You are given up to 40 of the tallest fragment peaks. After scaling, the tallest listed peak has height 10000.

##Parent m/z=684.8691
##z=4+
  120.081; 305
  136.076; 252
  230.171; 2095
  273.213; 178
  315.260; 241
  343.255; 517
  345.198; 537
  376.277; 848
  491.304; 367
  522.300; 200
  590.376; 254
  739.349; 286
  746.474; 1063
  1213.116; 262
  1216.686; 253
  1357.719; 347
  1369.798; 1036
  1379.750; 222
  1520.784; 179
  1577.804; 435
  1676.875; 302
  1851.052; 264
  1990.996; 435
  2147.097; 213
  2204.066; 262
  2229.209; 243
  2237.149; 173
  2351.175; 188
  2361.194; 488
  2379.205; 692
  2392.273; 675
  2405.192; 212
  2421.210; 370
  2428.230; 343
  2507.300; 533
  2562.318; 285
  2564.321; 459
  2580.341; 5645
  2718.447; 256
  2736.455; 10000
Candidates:
- [TMT6plex]-DYSSGFGGK[TMT6plex]YGVQADRVDK[TMT6plex] (near certain, 99%)
Molecular formula: C113[13C]12H193N28[15N]3O37 | Calculated monoisotopic mass: 2735.4487 Da | Share of listed intensity explained: 63% | From protein: Src substrate cortactin (CTTN, Q14247) | Precursor neutral mass: 2735.447 Da
Peak labels:
2736.455  precursor
230.171  intact tag
746.474  y4
376.277  y1
2392.273  y18
345.198  b1
2361.194  b18
1990.996  b15
1577.804  b11
491.304  y2
1357.719  b9
120.081  immonium F
1676.875  b12
739.349  b5
1851.052  y13
590.376  y3
1216.686  y9
136.076  immonium Y
2229.209  y17
1379.750  y10
2147.097  b16
1520.784  b10

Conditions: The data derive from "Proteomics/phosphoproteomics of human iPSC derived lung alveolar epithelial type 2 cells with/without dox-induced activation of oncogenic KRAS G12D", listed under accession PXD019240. Sample from Homo sapiens. Sample details: strain: iPSC line with NKX2-1 GFP and SFTPC tdTomato reporters; material: iPSC-derived alveolar epithelial type 2 cells; genotype: doxycycline-inducible KRAS G12D in AAVS1; extract: whole proteome; tmt mix: doxycycline vs vehicle. Enzyme used for proteolysis: trypsin. Measured on Q Exactive HF-X. Processing: isotope clusters collapsed and converted to charge 1; other peaks left as measured.